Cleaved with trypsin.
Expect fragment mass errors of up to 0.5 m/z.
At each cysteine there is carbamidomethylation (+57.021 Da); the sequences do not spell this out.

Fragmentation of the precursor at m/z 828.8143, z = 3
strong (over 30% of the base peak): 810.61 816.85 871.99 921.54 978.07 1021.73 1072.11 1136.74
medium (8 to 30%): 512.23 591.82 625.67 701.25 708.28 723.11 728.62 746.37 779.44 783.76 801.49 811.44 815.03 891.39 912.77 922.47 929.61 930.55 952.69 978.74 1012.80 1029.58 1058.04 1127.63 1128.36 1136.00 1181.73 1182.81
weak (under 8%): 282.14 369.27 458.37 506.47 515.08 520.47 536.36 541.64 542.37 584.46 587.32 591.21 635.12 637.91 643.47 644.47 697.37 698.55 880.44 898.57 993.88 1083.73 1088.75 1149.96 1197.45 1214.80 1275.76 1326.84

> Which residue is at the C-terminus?
It is lysine (K).

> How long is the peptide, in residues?
24 residues in total.

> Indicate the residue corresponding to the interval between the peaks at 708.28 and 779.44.
Peak-to-peak difference 71.16; matches alanine (A), residue mass 71.04.

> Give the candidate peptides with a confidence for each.
LVETSLVNAIGISVAHTALNLNVK(+8.01)
Certainty: 99%

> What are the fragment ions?
b5-H2O 512.23
y12^2+ 637.91
b6 643.47
b6 isotope 644.47
y6 708.28
y14^2+ 723.11
y7 779.44
y16^2+ 815.03
y17^2+ 871.99
y8 880.44
y18-H2O^2+ 912.77
y18^2+ 921.54
y19^2+ 978.07
y20^2+ 1021.73
y21^2+ 1072.11
y10 1088.75
y22-H2O^2+ 1127.63
y22^2+ 1136.74

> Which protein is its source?
Pyruvate kinase (pyk, Q99TG5), residues 350 to 373.

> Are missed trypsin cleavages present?
It has none.

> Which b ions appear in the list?
b6.